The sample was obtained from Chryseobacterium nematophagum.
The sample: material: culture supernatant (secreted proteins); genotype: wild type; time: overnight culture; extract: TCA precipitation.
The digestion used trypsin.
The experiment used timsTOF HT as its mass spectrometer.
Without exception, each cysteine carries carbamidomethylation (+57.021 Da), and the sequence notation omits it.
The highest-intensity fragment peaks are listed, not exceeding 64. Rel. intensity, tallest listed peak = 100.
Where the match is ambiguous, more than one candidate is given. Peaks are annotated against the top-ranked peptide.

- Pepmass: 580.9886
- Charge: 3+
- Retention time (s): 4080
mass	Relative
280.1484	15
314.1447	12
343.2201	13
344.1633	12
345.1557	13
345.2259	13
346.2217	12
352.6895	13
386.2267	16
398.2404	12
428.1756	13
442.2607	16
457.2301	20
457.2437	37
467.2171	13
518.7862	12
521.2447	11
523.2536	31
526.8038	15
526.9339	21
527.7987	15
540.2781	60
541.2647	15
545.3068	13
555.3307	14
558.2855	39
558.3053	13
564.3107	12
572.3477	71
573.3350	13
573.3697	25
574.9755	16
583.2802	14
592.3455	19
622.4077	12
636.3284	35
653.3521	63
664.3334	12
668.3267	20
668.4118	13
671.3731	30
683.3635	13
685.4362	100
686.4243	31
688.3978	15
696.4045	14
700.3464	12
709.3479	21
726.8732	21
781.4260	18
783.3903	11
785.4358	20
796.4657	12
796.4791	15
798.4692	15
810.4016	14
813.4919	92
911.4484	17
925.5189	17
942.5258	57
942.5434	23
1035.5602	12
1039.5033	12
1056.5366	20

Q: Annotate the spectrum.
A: 345.2259 (y3), 572.3477 (y5), 685.4362 (y6), 343.2201 (y6 2+), 813.4919 (y7), 942.5434 (y8), 592.3455 (y10 2+), 344.1633 (b3), 457.2437 (b4), 558.2855 (b5), 671.3731 (b6), 1056.5366 (b9), 555.3307 (y5-NH3), 668.4118 (y6-NH3), 796.4657 (y7-NH3), 925.5189 (y8-NH3), 526.8038 (y9-H2O 2+), 540.2781 (b5-H2O), 541.2647 (b5-NH3), 653.3521 (b6-H2O), 781.4260 (b7-H2O), 911.4484 (b8-NH3), 1039.5033 (b9-NH3), 398.2404 (int LNIG)

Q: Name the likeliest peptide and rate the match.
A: TQNLTIQEQLNIGIR
Assignment confidence: confident

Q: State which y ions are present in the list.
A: y3, y5, y6, y7, y8 and y10.